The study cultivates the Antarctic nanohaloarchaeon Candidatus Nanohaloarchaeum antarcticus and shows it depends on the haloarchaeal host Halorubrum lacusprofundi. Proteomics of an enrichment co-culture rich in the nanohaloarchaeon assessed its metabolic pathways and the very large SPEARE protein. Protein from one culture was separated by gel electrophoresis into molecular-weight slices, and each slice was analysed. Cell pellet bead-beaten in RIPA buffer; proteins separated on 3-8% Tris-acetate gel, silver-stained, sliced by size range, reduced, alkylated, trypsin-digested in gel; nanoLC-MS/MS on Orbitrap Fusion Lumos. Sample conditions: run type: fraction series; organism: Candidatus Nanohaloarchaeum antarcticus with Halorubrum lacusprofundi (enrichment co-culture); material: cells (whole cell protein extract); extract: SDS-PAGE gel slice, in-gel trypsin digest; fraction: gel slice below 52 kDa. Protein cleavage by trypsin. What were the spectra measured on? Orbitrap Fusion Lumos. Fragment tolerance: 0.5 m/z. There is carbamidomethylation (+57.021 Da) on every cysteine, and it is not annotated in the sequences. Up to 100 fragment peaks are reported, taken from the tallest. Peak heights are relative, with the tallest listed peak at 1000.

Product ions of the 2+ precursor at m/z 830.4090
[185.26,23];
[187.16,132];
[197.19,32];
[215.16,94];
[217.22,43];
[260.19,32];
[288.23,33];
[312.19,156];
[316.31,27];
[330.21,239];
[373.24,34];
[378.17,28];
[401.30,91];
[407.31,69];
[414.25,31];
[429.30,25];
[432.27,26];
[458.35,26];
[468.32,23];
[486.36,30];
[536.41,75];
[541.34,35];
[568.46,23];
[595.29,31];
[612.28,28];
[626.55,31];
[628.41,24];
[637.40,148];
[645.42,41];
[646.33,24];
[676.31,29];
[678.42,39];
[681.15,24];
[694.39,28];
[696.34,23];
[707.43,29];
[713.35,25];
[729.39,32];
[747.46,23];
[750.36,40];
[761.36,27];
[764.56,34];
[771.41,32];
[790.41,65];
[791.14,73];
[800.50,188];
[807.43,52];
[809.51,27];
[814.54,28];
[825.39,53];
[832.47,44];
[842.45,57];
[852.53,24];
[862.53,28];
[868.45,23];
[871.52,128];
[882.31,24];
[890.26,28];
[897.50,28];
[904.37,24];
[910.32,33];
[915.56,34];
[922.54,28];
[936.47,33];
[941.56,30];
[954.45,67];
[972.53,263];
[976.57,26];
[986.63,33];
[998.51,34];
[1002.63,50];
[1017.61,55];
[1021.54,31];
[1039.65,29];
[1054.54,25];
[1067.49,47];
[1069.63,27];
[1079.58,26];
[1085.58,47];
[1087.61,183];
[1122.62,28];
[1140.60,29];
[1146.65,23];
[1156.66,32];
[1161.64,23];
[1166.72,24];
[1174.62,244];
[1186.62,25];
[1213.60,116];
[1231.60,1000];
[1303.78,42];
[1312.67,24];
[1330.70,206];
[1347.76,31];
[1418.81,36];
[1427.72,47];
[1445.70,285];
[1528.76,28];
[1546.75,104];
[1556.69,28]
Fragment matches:
| m/z | ion |
|---|---|
| 260.19 | y2 +IK |
| 407.31 | y3 +F |
| 536.41 | y4 +E |
| 637.40 | y5 +T |
| 800.50 | y6 +Y |
| 871.52 | y7 +A |
| 972.53 | y8 +T |
| 1087.61 | y9 +D |
| 1174.62 | y10 +S |
| 1231.60 | y11 +G |
| 1330.70 | y12 +V |
| 1445.70 | y13 +D |
| 1546.75 | y14 +T |
| 215.16 | b2 +IT |
| 330.21 | b3 +D |
| 429.30 | b4 +V |
| 486.36 | b5 +G |
| 954.45 | y8-18 |
| 1069.63 | y9-18 |
| 1156.66 | y10-18 |
| 1213.60 | y11-18 |
| 1312.67 | y12-18 |
| 1427.72 | y13-18 |
| 1528.76 | y14-18 |
| 197.19 | b2-18 |
| 312.19 | b3-18 |
| 468.32 | b5-18 |
| 771.41 | b8-18 |
| 842.45 | b9-18 |
| 187.16 | a2 |
| 401.30 | a4 |
| 458.35 | a5 |
| 761.36 | a8 |
| 832.47 | a9 |
Interpretation: ITDVGSDTAYTEFIK
Estimated probability: 0.99
Modifications: none; Chemical formula: C74H114N16O27; Precursor mass error: -0.3 ppm; Matched intensity: 67%; Cleavages seen: 13 of 14; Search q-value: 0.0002; Precursor neutral mass: 1658.803 Da; Residues the ladder does not order: I14-K15